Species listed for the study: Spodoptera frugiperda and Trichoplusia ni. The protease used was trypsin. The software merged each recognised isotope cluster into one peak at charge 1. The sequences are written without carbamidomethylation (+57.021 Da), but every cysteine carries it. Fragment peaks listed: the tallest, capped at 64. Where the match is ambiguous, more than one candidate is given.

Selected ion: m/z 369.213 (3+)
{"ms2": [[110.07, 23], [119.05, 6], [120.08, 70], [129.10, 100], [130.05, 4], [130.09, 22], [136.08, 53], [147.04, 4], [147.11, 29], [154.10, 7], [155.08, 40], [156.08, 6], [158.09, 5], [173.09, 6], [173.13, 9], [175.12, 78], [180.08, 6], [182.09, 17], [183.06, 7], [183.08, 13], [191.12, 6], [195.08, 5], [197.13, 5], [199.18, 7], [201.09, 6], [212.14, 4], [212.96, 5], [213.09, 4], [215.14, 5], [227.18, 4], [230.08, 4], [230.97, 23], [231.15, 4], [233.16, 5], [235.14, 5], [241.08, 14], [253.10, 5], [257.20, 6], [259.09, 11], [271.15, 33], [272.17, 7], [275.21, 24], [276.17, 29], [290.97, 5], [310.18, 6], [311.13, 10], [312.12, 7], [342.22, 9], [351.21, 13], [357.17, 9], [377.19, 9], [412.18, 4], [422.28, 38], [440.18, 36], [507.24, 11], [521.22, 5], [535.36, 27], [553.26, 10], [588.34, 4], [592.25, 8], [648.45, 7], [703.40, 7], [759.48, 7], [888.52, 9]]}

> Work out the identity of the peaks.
[(147.11, "y1"), (275.21, "y2"), (422.28, "y3"), (535.36, "y4"), (648.45, "y5"), (129.10, "y1-H2O"), (130.09, "y1-NH3"), (257.20, "y2-H2O"), (759.48, "y6-H2O"), (888.52, "y7-H2O"), (182.09, "b2-H2O"), (183.08, "b2-NH3"), (311.13, "b3-H2O"), (312.12, "b3-NH3"), (440.18, "b4-H2O"), (553.26, "b5-H2O"), (120.08, "F immonium")]

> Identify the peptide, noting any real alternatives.
QAEEIIFKK
ID confidence: 0.99

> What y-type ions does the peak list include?
y1, y2, y3, y4 and y5.

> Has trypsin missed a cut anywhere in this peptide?
After K8; 1 in total.